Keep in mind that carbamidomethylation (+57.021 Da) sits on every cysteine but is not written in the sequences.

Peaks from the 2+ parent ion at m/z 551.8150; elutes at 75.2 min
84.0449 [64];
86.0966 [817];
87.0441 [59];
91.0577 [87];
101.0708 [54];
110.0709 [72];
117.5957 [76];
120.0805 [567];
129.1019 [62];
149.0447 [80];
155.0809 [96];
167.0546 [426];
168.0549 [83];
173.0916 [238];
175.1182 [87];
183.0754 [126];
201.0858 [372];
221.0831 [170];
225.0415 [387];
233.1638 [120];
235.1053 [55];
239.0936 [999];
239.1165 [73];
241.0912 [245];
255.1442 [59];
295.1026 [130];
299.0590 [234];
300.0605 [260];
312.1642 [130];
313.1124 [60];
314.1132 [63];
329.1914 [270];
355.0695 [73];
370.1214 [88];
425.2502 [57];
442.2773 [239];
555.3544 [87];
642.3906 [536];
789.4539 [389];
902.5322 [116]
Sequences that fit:
#1 EALFSILGPR [99%]
Modifications: none; Monoisotopic mass: 1101.6182 Da; Matched intensity: 52%; Cleavages seen: 7 of 9; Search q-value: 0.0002; Protein match: Putative Ribosomal RNA small subunit methyltransferase D (NITMOv2_2053, A0A0K2GBZ6); Residues: 30-39; Species: Nitrospira moscoviensis
Peak annotations: {"imm(E-H2O)": 84.0449, "imm(L/I)": 86.0966, "imm(F)": 120.0805, "internal GP": 155.0809, "a2": 173.0916, "y1": 175.1182, "b2-H2O": 183.0754, "b2": 201.0858, "internal FS": 235.1053, "y2-NH3": 255.1442, "y3-NH3": 312.1642, "y3": 329.1914, "y4-NH3": 425.2502, "y4": 442.2773, "y5": 555.3544, "y6": 642.3906, "y7": 789.4539, "y8": 902.5322}

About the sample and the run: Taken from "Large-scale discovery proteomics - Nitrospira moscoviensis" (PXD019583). The sample was obtained from Nitrospira moscoviensis. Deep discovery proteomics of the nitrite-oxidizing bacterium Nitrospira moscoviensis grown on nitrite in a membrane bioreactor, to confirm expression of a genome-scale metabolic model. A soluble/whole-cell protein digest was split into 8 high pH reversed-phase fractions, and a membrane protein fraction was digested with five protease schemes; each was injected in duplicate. Sample conditions: run type: fraction series; strain: M-1; genome: NZ_CP011801.1; material: cells; medium: NOB mineral salts medium with nitrite; setting: membrane bioreactor, steady state; extract: soluble protein fraction, high pH reversed-phase fractionated; fraction: high pH fraction 7. Enzyme: trypsin. Run on Q Exactive.